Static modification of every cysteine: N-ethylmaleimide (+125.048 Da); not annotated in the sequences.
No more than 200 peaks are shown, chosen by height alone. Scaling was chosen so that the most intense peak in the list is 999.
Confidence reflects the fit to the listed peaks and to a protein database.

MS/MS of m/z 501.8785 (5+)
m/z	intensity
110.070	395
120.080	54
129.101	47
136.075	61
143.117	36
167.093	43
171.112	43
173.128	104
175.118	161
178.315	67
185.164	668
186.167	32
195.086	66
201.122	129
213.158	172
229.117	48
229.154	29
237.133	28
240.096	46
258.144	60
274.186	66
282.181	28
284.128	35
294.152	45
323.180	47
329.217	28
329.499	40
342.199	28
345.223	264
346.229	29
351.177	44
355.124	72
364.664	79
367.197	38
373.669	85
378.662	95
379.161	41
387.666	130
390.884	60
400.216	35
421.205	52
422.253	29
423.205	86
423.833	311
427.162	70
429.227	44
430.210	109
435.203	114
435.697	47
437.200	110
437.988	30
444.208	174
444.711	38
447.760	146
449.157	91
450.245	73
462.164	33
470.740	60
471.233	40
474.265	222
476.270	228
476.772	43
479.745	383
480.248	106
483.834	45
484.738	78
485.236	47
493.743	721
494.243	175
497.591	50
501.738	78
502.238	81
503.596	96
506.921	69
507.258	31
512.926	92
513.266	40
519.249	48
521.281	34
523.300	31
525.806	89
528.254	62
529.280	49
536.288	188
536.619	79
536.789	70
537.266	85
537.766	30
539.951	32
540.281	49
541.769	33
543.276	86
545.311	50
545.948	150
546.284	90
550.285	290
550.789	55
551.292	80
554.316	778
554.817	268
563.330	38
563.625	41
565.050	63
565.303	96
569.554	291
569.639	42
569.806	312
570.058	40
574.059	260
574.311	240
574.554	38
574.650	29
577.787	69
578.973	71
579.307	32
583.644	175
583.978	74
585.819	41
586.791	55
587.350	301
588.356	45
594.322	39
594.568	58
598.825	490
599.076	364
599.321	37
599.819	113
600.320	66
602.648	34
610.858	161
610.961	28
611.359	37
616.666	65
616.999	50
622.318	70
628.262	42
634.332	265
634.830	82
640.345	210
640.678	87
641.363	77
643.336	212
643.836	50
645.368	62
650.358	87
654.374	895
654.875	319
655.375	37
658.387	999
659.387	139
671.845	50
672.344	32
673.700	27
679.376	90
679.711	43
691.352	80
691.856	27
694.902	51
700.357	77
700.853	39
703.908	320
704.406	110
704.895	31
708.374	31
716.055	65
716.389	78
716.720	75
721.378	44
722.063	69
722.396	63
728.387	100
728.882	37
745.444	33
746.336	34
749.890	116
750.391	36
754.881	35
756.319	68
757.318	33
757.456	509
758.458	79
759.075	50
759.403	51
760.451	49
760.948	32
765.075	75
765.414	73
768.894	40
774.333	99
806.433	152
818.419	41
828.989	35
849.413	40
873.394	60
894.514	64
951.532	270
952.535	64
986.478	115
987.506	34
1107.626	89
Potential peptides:
1) LVEQNHQHLVSLGVGHVALEAVR (99%)
Monoisotopic mass: 2504.3612 Da | Intensity explained: 58% | Bonds covered: 20 of 22 | Observed mass: 2504.356 Da | Order taken from the database: L1-V2, H6-Q7
Peak labels: y1+ +R (175.118), y2+ +V (274.186), y3+ +A (345.223), y4+ +E (474.265), y5+ +L (587.350), y6+ +A (658.387), y7+ +V (757.456), y8+ +H (894.514), y8++ (447.760), y9+ +G (951.532), y9++ (476.270), y10++ +V (525.806), y11+ +G (1107.626), y11++ (554.316), y12++ +L (610.858), y13++ +S (654.374), y14++ +V (703.908), y15++ +L (760.451), y18+++ +HQH (641.363), y19+++ +N (679.376), y20+++ +Q (722.063), y21+++ +E (765.075), b2+ +LV (213.158), b3+ +E (342.199), b7+ (849.413), b8+ +H (986.478), b8++ (493.743), b8+++ (329.499), b9++ +L (550.285), b10++ +V (599.819), b10+++ (400.216), b11++ +S (643.336), b11+++ (429.227), b13++ +LG (728.387), b15++ +VG (806.433), b16+++ +H (583.644), b17+++ +V (616.666), b18+++ +A (640.345), y11-H2O++ (545.311), y13-H2O++ (645.368), y14-H2O++ (694.902), b8-H2O++ (484.738), b9-NH3++ (541.769), b11-H2O++ (634.332), a2+ (185.164), internal LG-CO (143.117), internal GH-CO (167.093), internal LG (171.112), internal SL-CO (173.128), internal GH (195.086), internal SL (201.122), internal VE (229.117), internal HV (237.133), internal SLG (258.144), internal GVGH (351.177), immonium H (110.070), a2+ iso1 (186.167), y3+ iso1 (346.229), y9++ iso1 (476.772), b8-H2O++ iso1 (485.236), b8++ iso1 (494.243), b9++ iso1 (550.789), y11++ iso1 (554.817), b16+++ iso1 (583.978), y5+ iso1 (588.356), b10++ iso1 (600.320), y12++ iso1 (611.359), b17+++ iso1 (616.999), b11-H2O++ iso1 (634.830), b18+++ iso1 (640.678), b11++ iso1 (643.836), y13++ iso1 (654.875), y13++ iso2 (655.375), y6+ iso1 (659.387), y19+++ iso1 (679.711), y14++ iso1 (704.406), y20+++ iso1 (722.396), b13++ iso1 (728.882), y7+ iso1 (758.458), y15++ iso1 (760.948), y21+++ iso1 (765.414), y9+ iso1 (952.535)

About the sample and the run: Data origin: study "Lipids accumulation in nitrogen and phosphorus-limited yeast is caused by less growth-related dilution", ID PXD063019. The study covers Yarrowia lipolytica and Rhodotorula toruloides. The sample: strain: IFO0880; material: cells; method: label-free data-dependent acquisition, Orbitrap Fusion Lumos. The proteins underwent trypsin digestion. Which fragmentation method? HCD.